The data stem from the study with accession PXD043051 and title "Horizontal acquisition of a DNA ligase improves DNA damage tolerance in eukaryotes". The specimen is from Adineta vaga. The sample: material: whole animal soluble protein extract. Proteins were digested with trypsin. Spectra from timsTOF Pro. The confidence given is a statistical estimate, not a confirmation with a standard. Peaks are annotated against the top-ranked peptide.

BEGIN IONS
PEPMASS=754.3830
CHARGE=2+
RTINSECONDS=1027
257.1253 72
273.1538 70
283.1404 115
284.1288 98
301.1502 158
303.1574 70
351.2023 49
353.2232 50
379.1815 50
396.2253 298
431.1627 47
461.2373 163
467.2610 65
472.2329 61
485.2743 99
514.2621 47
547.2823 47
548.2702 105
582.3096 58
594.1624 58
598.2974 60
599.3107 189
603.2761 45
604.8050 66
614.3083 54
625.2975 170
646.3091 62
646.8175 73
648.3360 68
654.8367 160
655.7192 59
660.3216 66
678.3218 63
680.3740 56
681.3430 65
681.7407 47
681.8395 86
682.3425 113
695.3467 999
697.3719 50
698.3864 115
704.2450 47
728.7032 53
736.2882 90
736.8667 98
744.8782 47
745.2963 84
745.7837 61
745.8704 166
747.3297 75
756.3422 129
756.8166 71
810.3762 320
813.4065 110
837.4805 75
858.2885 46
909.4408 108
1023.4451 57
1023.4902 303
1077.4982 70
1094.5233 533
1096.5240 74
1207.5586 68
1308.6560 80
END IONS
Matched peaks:
461.24 y4
598.30 y5
695.35 y6
810.38 y7
909.44 y8
1023.49 y9
1094.52 y10
1308.66 y12
654.84 y12²⁺
301.15 b3
485.27 b5
599.31 b6
698.39 b7
813.41 b8
678.32 y6-NH3
1077.50 y10-NH3
646.31 y12-NH3²⁺
283.14 b3-H2O
284.13 b3-NH3
396.23 b4-H2O
467.26 b5-H2O
680.37 b7-H2O
273.15 a3
745.87 p-NH3²⁺
Peptide call: AQTIANVDPHANEK
Confidence: 99%
Chemical formula: C63H102N20O23; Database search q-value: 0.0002; Neutral mass: 1506.751 Da; Residues the ladder does not order: A1-Q2, A11-K14